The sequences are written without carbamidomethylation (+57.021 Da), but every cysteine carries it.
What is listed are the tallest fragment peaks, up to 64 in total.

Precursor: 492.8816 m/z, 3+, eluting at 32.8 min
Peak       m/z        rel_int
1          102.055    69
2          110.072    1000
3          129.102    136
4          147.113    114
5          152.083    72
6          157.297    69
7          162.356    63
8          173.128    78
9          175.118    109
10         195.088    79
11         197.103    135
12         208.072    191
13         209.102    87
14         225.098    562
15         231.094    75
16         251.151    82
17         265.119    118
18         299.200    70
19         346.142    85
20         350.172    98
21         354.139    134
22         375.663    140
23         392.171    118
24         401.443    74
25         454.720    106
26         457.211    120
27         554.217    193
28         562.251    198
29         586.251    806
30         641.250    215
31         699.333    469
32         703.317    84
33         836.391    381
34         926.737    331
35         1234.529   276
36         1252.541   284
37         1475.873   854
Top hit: SHESEAHLGHCGR (probable)
Modified residues: only the fixed ones
Chemical formula: C58H89N23O21S
Calculated monoisotopic mass: 1475.6324 Da
Precursor mass error: -6.4 ppm
Matched intensity: 65%
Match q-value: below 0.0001
Protein: Sad1 and UNC84 domain containing 1 (Sun1, A0A8I6A5F2)
Protein positions: 311-323
Measured neutral mass: 1475.623 Da
Residues the ladder does not order: S1-H2, S4-A6, C11-G12
What each peak is:
* 102.06 = immonium E
* 110.07 = immonium H
* 175.12 = y1
* 195.09 = internal GH
* 197.10 = a2
* 209.10 = internal AH
* 225.10 = b2
* 251.15 = internal HL
* 265.12 = y4++
* 350.17 = y6++
* 354.14 = b3
* 392.17 = y3
* 562.25 = y10++
* 586.25 = y5
* 641.25 = b6
* 699.33 = y6
* 836.39 = y7
* 1234.53 = y11-H2O
* 1252.54 = y11

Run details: This sample is of Rattus norvegicus origin. Proteins were proteolysed with trypsin. Analysis was carried out on Q Exactive.